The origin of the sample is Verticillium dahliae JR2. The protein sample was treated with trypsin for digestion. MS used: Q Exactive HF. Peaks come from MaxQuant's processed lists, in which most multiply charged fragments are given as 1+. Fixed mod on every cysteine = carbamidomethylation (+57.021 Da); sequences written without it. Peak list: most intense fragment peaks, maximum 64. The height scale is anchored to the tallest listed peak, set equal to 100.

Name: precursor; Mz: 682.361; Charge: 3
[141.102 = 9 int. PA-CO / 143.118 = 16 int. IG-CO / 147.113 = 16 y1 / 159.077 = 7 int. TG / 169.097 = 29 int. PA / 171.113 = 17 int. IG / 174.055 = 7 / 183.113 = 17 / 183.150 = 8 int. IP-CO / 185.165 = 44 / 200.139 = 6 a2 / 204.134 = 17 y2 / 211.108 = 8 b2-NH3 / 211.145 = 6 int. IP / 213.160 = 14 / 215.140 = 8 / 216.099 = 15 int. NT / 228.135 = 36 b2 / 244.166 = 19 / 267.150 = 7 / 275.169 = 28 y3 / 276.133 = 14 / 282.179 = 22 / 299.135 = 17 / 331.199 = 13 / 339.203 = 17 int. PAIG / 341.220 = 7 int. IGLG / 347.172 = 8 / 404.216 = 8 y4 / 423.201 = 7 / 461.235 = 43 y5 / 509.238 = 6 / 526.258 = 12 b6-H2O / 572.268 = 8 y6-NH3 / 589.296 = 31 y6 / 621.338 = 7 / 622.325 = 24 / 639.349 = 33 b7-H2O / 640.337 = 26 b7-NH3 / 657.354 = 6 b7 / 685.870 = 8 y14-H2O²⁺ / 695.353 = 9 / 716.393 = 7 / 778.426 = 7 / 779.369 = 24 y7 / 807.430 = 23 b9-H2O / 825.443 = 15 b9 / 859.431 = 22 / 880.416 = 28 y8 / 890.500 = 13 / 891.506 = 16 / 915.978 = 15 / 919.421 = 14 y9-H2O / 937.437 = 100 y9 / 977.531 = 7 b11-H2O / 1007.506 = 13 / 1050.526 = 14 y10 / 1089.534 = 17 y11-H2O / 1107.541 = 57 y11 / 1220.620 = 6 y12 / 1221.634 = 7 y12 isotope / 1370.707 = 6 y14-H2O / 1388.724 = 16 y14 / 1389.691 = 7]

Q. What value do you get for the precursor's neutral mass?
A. 2044.061 Da, the result of (m/z minus 1.00728) times 3.

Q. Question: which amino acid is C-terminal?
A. Lysine (K).

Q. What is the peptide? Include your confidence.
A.
* LNTGASIPAIGLGTW[Trp->Kynurenin]QGEAGK [90%]

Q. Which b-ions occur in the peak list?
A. b2, b7 and b9.

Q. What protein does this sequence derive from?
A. NADP-dependent oxidoreductase domain-containing protein (BJF96_g9469, A0A2J8DSQ4), residues 8 to 28.

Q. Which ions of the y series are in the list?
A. y1, y2, y3, y4, y5, y6, y7, y8, y9, y10, y11, y12 and y14.

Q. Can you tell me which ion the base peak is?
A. Ion y9 is the peak at m/z 937.437: the last 9 residues (GTWQGEAGK), charge 1+.